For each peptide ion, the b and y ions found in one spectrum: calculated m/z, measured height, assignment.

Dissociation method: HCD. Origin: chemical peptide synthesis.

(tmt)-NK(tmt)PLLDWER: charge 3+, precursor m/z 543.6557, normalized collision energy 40
175.119 | 0.66 y1
304.162 | 0.03 y2
344.213 | 0.16 b1
351.239 | 0.23 b2^2+
399.766 | 0.03 b3^2+
456.308 | 0.22 b4^2+
490.241 | 0.71 y3
512.850 | 0.11 b5^2+
570.363 | 1.00 b6^2+
605.268 | 0.06 y4
643.377 | 0.07 y8^2+
663.403 | 0.05 b7^2+
701.471 | 0.02 b2
718.352 | 0.06 y5
727.924 | 0.10 b8^2+
831.436 | 0.04 y6
928.489 | 0.31 y7
1139.719 | 0.03 b6

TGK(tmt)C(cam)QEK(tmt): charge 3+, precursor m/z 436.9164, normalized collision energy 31
159.076 | 0.16 b2
258.671 | 0.07 b3^2+
338.686 | 0.11 b4^2+
376.276 | 0.78 y1
397.207 | 0.09 y4^2+
505.318 | 1.00 y2
516.334 | 0.65 b3
575.836 | 0.30 y5^2+
604.347 | 0.20 y6^2+
633.377 | 0.33 y3
676.365 | 0.09 b4
793.408 | 0.07 y4

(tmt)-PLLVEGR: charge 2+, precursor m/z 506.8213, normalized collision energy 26
175.119 | 0.16 y1
232.140 | 1.00 y2
440.307 | 0.10 b2
460.251 | 0.05 y4
553.391 | 0.17 b3
573.336 | 0.07 y5
652.460 | 0.24 b4
686.420 | 0.05 y6
781.502 | 0.99 b5
838.524 | 0.12 b6

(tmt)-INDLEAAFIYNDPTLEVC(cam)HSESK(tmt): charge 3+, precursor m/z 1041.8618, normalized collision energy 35
343.254 | 0.27 b1
376.276 | 0.55 y1
408.724 | 0.14 y5^2+
457.297 | 0.05 b2
463.308 | 0.32 y2
488.740 | 0.09 y6^2+
572.324 | 0.50 b3
592.350 | 0.23 y3
602.795 | 0.09 y8^2+
659.337 | 0.09 y9^2+
679.382 | 0.64 y4
685.408 | 0.23 b4
758.387 | 0.32 y11^2+
814.451 | 0.55 b5
816.441 | 0.45 y5
885.488 | 0.64 b6
956.525 | 1.00 b7
976.472 | 0.50 y6
1075.540 | 0.36 y7
1103.593 | 0.86 b8
1204.583 | 0.23 y8
1216.677 | 0.36 b9
1317.667 | 0.09 y9
1379.741 | 0.09 b10
1418.715 | 0.09 y10
1493.784 | 0.09 b11
1515.767 | 0.23 y11
1608.811 | 0.23 b12